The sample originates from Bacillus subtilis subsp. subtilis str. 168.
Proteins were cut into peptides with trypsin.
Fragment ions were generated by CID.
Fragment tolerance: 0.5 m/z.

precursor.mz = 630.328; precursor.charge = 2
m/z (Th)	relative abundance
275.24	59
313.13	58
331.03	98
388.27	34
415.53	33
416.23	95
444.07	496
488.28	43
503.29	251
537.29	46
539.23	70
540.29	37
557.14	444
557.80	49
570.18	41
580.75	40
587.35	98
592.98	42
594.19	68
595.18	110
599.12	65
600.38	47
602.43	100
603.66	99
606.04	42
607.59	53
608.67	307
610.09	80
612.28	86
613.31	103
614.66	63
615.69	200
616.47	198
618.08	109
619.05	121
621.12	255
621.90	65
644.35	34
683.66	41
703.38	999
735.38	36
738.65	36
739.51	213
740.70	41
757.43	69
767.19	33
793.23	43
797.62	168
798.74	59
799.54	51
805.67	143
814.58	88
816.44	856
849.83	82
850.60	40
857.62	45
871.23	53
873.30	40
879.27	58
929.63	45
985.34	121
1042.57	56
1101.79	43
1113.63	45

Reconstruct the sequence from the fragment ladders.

The precursor sits at m/z 630.328 with charge 2+, so the neutral mass is 1258.641 Da.

y fragments, read from the C-terminus, starting with one water and one proton (19.018):
y ion 275.24: +256.22 = a mass that would fit K/Q + K/Q
y ion 388.27: +113.03 = L/I
y ion 503.29: +115.02 = D
y ion 703.38: +200.09 = possibly A + E, or L/I + S, or T + V (order not shown)
y ion 816.44: +113.06 = L/I
y ion 929.63: +113.19 = L/I
From: last y ion; to: whole peptide (MH+); difference: 330.02 = an unresolved gap

b series, N-terminal residue first, counted from a proton (1.007):
b ion 331.03: +330.02 = an unresolved gap
b ion 444.07: +113.04 = L/I
b ion 557.14: +113.07 = L/I
b ion 644.35: +87.21 = S
b ion 757.43: +113.08 = L/I
b ion 985.34: +227.91 = possibly D + L/I, or E + V, or M + P, or N + N (order not shown)
b ion 1042.57: +57.23 = G
b ion 1113.63: +71.06 = A
Between the last b ion and the whole peptide (MH+ - H2O): 128.01 = K/Q

Combined: {330.02}LLSLDLGA(K/Q). These steps give only the mass of each gap. Any L could be I.

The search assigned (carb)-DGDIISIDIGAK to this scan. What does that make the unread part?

330.02: (carb)-DGD, 330.081 by calculation
Whole peptide: calculated 1258.640 Da, measured 1258.641.

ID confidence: probable
Fragment assignments: 275.24 y3 | 313.13 b3-H2O | 331.03 b3 | 388.27 y4 | 416.23 a4 | 444.07 b4 | 503.29 y5 | 539.23 b5-H2O | 557.14 b5 | 621.12 prec-H2O^2 | 644.35 b6 | 703.38 y7 | 739.51 b7-H2O | 740.70 b7-H2O isotope | 757.43 b7 | 816.44 y8 | 929.63 y9 | 985.34 b9 | 1042.57 b10 | 1113.63 b11